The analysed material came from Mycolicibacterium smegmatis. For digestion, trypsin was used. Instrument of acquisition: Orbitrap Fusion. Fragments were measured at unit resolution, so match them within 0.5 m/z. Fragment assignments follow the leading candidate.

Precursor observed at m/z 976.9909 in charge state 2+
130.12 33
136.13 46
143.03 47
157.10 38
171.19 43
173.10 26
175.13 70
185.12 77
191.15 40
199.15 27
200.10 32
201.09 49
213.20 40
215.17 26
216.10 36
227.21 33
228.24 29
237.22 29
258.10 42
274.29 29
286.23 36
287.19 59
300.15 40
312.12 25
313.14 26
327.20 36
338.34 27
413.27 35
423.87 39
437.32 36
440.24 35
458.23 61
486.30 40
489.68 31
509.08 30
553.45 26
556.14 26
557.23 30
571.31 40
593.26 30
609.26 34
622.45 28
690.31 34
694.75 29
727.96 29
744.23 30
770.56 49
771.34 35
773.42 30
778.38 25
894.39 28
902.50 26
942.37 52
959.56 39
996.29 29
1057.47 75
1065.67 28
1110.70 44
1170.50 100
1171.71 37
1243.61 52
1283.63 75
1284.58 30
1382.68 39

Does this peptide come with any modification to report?
Yes. Modification list: carbamidomethylation on C11.

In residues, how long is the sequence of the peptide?
17 amino acid residues.

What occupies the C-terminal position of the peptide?
R, that is, arginine.

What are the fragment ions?
175.13 -> y1; 942.37 -> y7; 1057.47 -> y8; 1170.50 -> y9; 1283.63 -> y10; 1382.68 -> y11; 185.12 -> b2; 300.15 -> b3; 458.23 -> b5; 571.31 -> b6; 440.24 -> b5-H2O; 553.45 -> b6-H2O; 157.10 -> a2; 136.13 -> imm. Y; 1284.58 -> y10 iso1

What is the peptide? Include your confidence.
LADSALVLIDC(+57.02)QNTYTR
Probability correct: 0.99

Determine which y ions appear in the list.
y1, y7, y8, y9, y10 and y11.

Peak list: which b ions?
b2, b3, b5 and b6.

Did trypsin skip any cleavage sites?
Count: 0.